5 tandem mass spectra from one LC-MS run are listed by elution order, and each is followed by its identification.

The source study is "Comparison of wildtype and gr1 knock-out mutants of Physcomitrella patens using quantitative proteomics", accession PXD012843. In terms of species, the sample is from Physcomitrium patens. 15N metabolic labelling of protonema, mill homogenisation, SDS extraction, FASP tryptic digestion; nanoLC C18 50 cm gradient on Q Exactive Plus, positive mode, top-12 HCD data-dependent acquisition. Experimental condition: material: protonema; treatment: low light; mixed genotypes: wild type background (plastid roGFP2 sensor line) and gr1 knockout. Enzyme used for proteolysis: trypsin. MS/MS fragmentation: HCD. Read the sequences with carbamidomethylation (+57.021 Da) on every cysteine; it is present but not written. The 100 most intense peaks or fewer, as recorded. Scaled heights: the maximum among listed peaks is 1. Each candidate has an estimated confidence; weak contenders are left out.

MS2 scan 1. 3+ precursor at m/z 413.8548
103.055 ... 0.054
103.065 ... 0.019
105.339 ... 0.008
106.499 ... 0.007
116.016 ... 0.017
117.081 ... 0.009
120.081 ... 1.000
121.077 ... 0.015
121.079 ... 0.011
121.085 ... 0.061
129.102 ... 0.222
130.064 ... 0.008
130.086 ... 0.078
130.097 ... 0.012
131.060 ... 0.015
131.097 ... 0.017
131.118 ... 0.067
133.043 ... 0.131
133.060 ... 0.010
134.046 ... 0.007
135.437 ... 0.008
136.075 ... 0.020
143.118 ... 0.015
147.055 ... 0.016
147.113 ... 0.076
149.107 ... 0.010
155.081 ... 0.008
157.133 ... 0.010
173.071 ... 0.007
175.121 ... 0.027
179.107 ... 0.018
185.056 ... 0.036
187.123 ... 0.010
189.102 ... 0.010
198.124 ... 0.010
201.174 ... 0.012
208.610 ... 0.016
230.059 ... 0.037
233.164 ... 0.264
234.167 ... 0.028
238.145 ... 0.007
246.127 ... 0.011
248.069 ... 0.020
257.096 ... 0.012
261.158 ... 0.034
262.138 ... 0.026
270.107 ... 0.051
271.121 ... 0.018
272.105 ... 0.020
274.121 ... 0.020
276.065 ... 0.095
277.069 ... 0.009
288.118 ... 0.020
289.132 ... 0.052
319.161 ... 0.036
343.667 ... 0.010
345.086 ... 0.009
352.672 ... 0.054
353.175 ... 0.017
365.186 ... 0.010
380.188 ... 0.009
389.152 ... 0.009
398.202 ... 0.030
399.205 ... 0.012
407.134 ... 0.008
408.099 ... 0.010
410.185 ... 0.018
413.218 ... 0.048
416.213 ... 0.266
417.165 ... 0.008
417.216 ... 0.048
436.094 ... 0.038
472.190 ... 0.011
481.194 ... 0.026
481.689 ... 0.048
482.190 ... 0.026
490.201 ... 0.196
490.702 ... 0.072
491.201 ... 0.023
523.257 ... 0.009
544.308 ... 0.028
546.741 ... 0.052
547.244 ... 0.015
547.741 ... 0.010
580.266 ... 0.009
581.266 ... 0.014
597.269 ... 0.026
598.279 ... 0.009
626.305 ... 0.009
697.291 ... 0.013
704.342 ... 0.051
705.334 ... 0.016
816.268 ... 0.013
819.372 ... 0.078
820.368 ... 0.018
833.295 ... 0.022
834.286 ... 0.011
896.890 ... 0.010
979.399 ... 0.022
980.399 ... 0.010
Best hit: FLCDCKPGDK, probability 99%
Modifications: only the fixed ones; Calculated monoisotopic mass: 1238.5424 Da; Cleavages seen: 9 of 9; Precursor neutral mass: 1238.543 Da
Fragment matches: immonium F (120.081) | immonium F isotope (121.085) | y(1)-H2O (129.102) | y(1)-NH3 (130.086) | immonium C(cam) (133.043) | immonium C(cam) isotope (134.046) | y(1) (147.113) | int PG (155.081) | y(4)++ (208.610) | a(2) (233.164) | a(2) isotope (234.167) | int LC-CO (246.127) | int CD-CO (248.069) | b(2) (261.158) | y(2) (262.138) | int PGD (270.107) | int LC (274.121) | int CD (276.065) | int CD isotope (277.069) | int CK (289.132) | y(3) (319.161) | y(6)-H2O++ (343.667) | y(6)++ (352.672) | y(6)++ isotope (353.175) | y(4)-H2O (398.202) | y(4)-H2O isotope (399.205) | y(7)++ (410.185) | y(4) (416.213) | y(4) isotope (417.216) | int CDC (436.094) | b(8)-NH3++ (481.194) | y(8)-NH3++ (481.689) | y(8)-NH3++ isotope (482.190) | y(8)++ (490.201) | y(8)++ isotope (490.702) | y(8)++ 2nd isotope (491.201) | y(5) (544.308) | y(9)++ (546.741) | y(9)++ isotope (547.244) | y(9)++ 2nd isotope (547.741) | y(6) (704.342) | y(7) (819.372) | y(7) isotope (820.368) | y(8) (979.399) | y(8) isotope (980.399)

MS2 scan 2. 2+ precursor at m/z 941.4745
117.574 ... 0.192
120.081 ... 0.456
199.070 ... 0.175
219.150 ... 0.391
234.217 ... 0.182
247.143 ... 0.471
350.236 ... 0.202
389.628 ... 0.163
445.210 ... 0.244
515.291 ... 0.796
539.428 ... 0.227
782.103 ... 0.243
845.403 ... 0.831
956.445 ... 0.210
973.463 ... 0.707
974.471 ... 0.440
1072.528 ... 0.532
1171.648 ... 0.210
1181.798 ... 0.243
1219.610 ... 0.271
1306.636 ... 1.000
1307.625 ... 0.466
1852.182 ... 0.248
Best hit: VFESISFVQGSGEPGSVR, probability 90%
Modifications: none; Calculated monoisotopic mass: 1880.9268 Da; Cleavages seen: 7 of 17; Precursor neutral mass: 1880.934 Da
Fragment matches: immonium F (120.081) | a(2) (219.150) | b(2) (247.143) | b(4)-H2O (445.210) | y(5) (515.291) | y(9) (845.403) | y(10)-NH3 (956.445) | y(10) (973.463) | y(10) isotope (974.471) | y(11) (1072.528) | y(12) (1219.610) | y(13) (1306.636)

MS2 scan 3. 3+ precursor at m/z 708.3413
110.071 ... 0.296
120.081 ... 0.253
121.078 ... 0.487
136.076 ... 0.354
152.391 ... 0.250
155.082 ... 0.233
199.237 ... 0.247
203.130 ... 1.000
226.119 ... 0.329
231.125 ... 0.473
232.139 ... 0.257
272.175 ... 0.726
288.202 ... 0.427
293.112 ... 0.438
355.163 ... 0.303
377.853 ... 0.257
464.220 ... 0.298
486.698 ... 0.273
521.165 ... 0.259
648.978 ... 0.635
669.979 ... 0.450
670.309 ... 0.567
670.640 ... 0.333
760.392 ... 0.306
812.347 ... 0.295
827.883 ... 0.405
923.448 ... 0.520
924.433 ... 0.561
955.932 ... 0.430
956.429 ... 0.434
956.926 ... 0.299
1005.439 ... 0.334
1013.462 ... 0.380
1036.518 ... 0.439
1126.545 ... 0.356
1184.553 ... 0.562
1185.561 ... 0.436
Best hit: LPGAEGFM[Oxidation]EHLYLDDEIR isolated at M+2, probability 90%
Modifications: oxidation on M8; Calculated monoisotopic mass: 2119.9885 Da; Cleavages seen: 4 of 17; Precursor neutral mass: 2122.002 Da (M+2 peak)
Fragment matches: immonium H (110.071) | immonium F (120.081) | immonium Y (136.076) | int PGA (226.119) | y(2) (288.202) | int PGAE (355.163) | y(17)+++ (669.979) | y(17)+++ isotope (670.309) | y(17)+++ 2nd isotope (670.640) | y(7) (923.448) | y(16)++ (955.932) | y(16)++ isotope (956.429) | y(16)++ 2nd isotope (956.926)

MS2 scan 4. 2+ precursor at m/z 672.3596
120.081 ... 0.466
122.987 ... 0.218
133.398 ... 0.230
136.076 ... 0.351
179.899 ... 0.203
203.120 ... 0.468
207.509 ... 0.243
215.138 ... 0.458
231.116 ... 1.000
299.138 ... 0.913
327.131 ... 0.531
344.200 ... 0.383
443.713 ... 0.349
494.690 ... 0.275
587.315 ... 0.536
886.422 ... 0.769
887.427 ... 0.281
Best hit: VMLLPSDPLDSR isolated at M+1, probability 85%
Modifications: none; Calculated monoisotopic mass: 1341.6962 Da; Cleavages seen: 4 of 11; Precursor neutral mass: 1342.705 Da (M+1 peak)
Fragment matches: a(2) (203.120) | b(2) (231.116) | b(3) (344.200) | y(8)++ (443.713) | y(5) (587.315) | y(8) (886.422) | y(8) isotope (887.427)

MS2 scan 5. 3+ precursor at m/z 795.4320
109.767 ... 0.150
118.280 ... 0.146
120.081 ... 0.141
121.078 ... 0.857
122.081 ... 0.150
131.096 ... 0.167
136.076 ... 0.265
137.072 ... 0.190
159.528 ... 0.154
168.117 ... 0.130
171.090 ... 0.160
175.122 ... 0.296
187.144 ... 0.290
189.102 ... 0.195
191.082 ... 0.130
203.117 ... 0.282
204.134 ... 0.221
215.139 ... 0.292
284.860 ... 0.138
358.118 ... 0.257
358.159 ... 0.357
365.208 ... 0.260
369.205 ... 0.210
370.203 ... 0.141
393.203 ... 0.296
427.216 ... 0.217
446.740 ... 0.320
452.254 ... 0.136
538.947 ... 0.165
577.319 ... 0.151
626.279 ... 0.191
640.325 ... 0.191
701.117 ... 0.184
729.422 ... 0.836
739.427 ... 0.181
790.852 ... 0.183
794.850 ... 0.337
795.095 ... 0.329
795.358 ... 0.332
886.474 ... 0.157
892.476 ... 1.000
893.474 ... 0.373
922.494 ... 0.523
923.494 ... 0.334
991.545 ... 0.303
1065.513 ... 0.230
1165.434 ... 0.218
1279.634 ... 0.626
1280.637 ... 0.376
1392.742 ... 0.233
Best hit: TLTAVHEAVLEDLVYPSEIVGK isolated at M+1, probability 90%
Modifications: none; Calculated monoisotopic mass: 2382.2682 Da; Cleavages seen: 7 of 21; Precursor neutral mass: 2383.274 Da (M+1 peak)
Fragment matches: immonium Y (136.076) | a(2) (187.144) | y(2) (204.134) | b(2) (215.139) | int LED (358.159) | y(7)++ (365.208) | int PSEI (427.216) | y(8)++ (446.740) | b(12)++ (640.325) | y(7) (729.422) | prec+++ (795.095) | y(8) (892.476) | y(8) isotope (893.474) | b(9) (922.494) | b(9) isotope (923.494) | y(9) (991.545) | b(12) (1279.634) | b(12) isotope (1280.637) | b(13) (1392.742)